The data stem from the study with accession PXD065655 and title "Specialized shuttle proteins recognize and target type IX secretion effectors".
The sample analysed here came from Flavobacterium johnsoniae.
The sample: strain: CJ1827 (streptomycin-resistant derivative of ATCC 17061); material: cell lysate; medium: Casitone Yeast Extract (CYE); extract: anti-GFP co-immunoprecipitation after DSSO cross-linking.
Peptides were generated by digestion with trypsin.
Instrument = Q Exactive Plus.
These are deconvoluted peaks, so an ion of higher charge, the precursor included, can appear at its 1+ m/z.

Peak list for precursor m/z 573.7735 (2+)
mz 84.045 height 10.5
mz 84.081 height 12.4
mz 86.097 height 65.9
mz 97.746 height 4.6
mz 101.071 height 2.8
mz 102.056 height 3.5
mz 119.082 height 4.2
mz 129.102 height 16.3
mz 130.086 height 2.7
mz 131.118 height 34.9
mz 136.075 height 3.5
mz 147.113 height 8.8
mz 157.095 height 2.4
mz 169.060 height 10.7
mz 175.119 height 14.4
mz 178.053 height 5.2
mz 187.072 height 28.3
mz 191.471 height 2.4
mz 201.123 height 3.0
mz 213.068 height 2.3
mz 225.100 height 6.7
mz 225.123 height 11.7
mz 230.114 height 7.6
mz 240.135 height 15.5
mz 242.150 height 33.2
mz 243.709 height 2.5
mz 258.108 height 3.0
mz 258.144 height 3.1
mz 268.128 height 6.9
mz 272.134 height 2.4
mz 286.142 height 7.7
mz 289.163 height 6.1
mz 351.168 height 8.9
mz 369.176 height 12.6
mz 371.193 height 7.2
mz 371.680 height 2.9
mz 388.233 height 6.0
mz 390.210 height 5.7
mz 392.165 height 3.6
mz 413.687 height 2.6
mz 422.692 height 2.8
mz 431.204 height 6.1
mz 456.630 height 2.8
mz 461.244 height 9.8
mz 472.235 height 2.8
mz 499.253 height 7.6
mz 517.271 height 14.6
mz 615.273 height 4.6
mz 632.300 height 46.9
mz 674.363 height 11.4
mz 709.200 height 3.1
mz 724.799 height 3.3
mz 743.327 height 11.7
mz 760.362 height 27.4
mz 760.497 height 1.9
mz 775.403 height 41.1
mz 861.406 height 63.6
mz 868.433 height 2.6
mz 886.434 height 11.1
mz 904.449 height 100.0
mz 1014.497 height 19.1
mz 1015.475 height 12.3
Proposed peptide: EGVTQDEVNR
ID confidence: 0.99
Alternatives: none found
Formula: C45H75N15O20
Theoretical neutral mass: 1145.5313 Da
Precursor error: +1.0 ppm
Intensity explained: 37%
Cleavages seen: 8 of 9
Peak labels: 84.045 = imm(E-H2O), 101.071 = imm(Q), 102.056 = a1, 169.060 = b2-H2O, 175.119 = y1, 187.072 = b2, 258.144 = a3, 268.128 = b3-H2O, 272.134 = y2-NH3, 286.142 = b3, 289.163 = y2, 369.176 = b4-H2O, 371.680 = y6-H2O++, 388.233 = y3, 422.692 = y7-NH3++, 431.204 = y7++, 472.235 = y8-NH3++, 517.271 = y4, 615.273 = y5-NH3, 632.300 = y5, 743.327 = y6-NH3, 760.362 = y6, 861.406 = y7